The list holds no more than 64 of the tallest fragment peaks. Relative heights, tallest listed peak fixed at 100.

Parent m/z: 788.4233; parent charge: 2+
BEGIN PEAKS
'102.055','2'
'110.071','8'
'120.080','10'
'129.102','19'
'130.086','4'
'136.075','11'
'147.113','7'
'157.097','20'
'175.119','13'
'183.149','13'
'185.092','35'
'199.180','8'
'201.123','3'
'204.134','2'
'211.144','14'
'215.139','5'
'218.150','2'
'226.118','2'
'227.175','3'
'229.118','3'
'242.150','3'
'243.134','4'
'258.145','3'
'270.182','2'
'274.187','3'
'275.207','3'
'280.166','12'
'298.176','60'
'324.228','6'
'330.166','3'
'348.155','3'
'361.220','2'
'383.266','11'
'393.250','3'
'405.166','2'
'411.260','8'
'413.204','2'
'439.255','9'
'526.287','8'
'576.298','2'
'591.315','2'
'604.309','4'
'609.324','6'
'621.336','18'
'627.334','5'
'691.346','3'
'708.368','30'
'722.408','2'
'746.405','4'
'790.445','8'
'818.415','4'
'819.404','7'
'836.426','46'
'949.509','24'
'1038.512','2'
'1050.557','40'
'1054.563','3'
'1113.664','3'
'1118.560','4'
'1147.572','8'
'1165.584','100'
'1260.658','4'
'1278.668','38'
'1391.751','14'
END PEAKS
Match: SPLIDTIQSPYSVR (99%)
Elemental formula: C70H114N18O23
Error: +1.0 ppm
Precursor neutral mass: 1574.832 Da
Order not fixed by the main ion series: S1-P2, P10-Y11
Peak identities: 175.119 is y1, 274.187 is y2, 361.220 is y3, 621.336 is y5, 708.368 is y6, 836.426 is y7, 949.509 is y8, 1050.557 is y9, 1165.584 is y10, 1278.668 is y11, 1391.751 is y12, 185.092 is b2, 298.176 is b3, 411.260 is b4, 526.287 is b5, 627.334 is b6, 604.309 is y5-NH3, 691.346 is y6-NH3, 818.415 is y7-H2O, 819.404 is y7-NH3, 1147.572 is y10-H2O, 1260.658 is y11-H2O, 280.166 is b3-H2O, 393.250 is b4-H2O, 609.324 is b6-H2O, 722.408 is b7-H2O, 157.097 is a2, 270.182 is a3, 383.266 is a4, 183.149 is PL-CO internal, 199.180 is LI-CO internal, 201.123 is ID-CO internal, 211.144 is PL internal, 215.139 is TI internal, 227.175 is LI internal, 229.118 is ID internal, 242.150 is IQ internal, 324.228 is PLI internal, 330.166 is IDT internal, 348.155 is SPY internal, 439.255 is PLID internal, 136.075 is imm. Y

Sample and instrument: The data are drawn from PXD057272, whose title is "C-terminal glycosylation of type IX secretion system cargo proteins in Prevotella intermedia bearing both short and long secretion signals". Sample origin: Prevotella intermedia ATCC 25611 = DSM 20706. Experimental condition: strain: ATCC 25611; medium: brain-heart infusion and tryptic soy broth with hemin, vitamin K and cysteine; time: 24 h growth. Proteolysis: trypsin. MS instrument: Orbitrap Fusion Lumos.